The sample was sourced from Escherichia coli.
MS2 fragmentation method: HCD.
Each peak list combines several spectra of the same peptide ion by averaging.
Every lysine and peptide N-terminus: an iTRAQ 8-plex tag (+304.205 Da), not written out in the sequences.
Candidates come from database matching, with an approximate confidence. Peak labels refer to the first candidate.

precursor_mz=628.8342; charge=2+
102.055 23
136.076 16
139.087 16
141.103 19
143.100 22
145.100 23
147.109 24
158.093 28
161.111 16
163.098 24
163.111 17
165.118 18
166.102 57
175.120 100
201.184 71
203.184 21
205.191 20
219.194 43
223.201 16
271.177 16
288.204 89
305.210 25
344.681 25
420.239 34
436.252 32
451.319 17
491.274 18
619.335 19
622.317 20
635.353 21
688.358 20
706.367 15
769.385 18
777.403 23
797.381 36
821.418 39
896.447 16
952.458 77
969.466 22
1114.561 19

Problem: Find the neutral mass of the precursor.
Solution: 1255.654 Da [(m/z − 1.00728) × 2].

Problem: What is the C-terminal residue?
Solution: R, arginine.

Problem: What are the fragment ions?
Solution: 102.06 [immonium E] | 158.09 [y1-NH3] | 175.12 [y1] | 271.18 [y2-NH3] | 288.20 [y2] | 305.21 [whole tag] | 436.25 [b1] | 622.32 [b3] | 635.35 [y5] | 769.39 [b4] | 821.42 [y7] | 969.47 [b6]

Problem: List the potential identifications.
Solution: MGEFAELR [confident, 99%]

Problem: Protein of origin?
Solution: DNA mismatch repair protein MutS (mutS, P23909), residues 397 to 404.